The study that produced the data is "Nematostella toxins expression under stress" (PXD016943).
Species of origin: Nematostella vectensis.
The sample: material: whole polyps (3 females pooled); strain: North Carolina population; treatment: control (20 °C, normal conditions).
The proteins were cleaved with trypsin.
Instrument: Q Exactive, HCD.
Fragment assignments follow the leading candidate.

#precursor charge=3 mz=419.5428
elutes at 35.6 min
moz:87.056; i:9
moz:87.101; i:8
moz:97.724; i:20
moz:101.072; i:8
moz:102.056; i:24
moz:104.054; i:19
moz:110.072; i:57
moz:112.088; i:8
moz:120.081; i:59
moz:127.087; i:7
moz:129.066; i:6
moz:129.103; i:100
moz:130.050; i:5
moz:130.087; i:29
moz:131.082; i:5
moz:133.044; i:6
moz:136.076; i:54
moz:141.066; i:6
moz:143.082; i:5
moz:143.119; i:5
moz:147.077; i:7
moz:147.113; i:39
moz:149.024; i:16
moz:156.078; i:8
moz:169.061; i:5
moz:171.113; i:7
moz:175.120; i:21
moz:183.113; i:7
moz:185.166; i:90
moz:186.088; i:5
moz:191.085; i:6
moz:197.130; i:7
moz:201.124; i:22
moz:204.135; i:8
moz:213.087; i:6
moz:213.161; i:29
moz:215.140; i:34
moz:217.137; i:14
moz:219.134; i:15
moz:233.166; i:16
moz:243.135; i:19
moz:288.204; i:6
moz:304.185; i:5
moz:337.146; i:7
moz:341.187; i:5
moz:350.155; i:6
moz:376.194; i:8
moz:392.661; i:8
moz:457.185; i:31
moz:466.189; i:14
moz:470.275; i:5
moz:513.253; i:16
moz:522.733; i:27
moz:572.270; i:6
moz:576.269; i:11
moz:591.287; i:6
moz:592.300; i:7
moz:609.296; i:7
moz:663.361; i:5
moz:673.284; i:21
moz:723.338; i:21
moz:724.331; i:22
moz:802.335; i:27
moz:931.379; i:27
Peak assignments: y1 at 175.120 | y3 at 376.194 | y4 at 513.253 | y5 at 673.284 | y5 2+ at 337.146 | y6 at 802.335 | y7 at 931.379 | y7 2+ at 466.189 | y8 2+ at 522.733 | y9 2+ at 572.270 | b2 at 213.161 | y6-H2O 2+ at 392.661 | y7-H2O 2+ at 457.185 | a2 at 185.166 | immonium N at 87.056 | immonium E at 102.056 | immonium H at 110.072 | immonium R-NH3 at 112.088 | immonium C(cam) at 133.044
Putative peptide: LVIEEC[Carbamidomethyl]HNSR, very strong
Molecular formula: C51H85N17O18S | Calculated monoisotopic mass: 1255.5979 Da | Mass error: +6.9 ppm | Bonds covered: 8 of 9 | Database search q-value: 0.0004 | Residues whose order the peaks leave open: N8-S9